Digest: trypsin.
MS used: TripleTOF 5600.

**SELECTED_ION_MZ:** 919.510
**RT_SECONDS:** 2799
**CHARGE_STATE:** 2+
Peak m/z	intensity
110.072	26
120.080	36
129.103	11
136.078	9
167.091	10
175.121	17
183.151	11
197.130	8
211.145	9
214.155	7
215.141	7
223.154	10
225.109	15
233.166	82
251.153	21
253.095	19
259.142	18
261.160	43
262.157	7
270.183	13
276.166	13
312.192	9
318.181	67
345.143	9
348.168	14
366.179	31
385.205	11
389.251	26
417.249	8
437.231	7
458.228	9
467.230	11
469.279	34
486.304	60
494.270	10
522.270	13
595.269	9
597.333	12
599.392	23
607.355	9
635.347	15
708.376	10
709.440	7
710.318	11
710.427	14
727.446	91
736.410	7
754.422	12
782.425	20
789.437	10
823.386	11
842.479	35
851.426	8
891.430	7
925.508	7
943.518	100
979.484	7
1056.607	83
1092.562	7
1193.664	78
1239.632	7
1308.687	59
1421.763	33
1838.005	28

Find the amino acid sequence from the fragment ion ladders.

The precursor is at m/z 919.510, its charge is 2+, and its neutral mass is 1837.005 Da.

y ions read from the C-terminal end; the starting point is water plus a proton (19.018):
y1 175.121: +156.103 = R
y2 276.166: +101.045 = T
y3 389.251: +113.085 = L/I
y4 486.304: +97.053 = P
y5 599.392: +113.088 = L/I
y6 727.446: +128.054 = Q
y7 842.479: +115.033 = D
y8 943.518: +101.039 = T
y9 1056.607: +113.089 = L/I
y10 1193.664: +137.057 = H
y11 1308.687: +115.023 = D
y12 1421.763: +113.076 = L/I
Spacing between the final y ion and MH+: 416.25 = unidentified residues

Starting from a proton (1.007), the b series reads from the N-terminus:
b2 261.160: +260.153 = a gap that could be F + L/I
b3 318.181: +57.021 = G
b4 417.249: +99.068 = V
b? 782.425: +365.176 = unidentified residues
b? 1239.632: +457.207 = unidentified residues

Putting the steps together: [260.153 Da]GVLDHLTDQLPLTR. This is not a full sequence. I and L are not distinguished.

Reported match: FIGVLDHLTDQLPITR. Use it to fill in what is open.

- FI: calculated 260.152, observed 260.153
Its calculated mass is 1837.010 Da, and the precursor gives 1837.005.

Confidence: confident
Assigned peaks:
* 175.121 = y1
* 276.166 = y2
* 389.251 = y3
* 486.304 = y4
* 599.392 = y5
* 727.446 = y6
* 842.479 = y7
* 943.518 = y8
* 1056.607 = y9
* 1193.664 = y10
* 597.333 = y10^2
* 1308.687 = y11
* 1421.763 = y12
* 789.437 = y14^2
* 261.160 = b2
* 318.181 = b3
* 417.249 = b4
* 782.425 = b7
* 1239.632 = b11
* 259.142 = y2-NH3
* 469.279 = y4-NH3
* 709.440 = y6-H2O
* 710.427 = y6-NH3
* 925.508 = y8-H2O
* 233.166 = a2
* 754.422 = a7
* 197.130 = internal-LT-H2O
* 211.145 = internal-LP
* 215.141 = internal-LT
* 253.095 = internal-DH
* 270.183 = internal-IGV
* 312.192 = internal-PIT
* 345.143 = internal-TDQ
* 366.179 = internal-LDH
* 458.228 = internal-LTDQ
* 110.072 = imm(H)
* 120.080 = imm(F)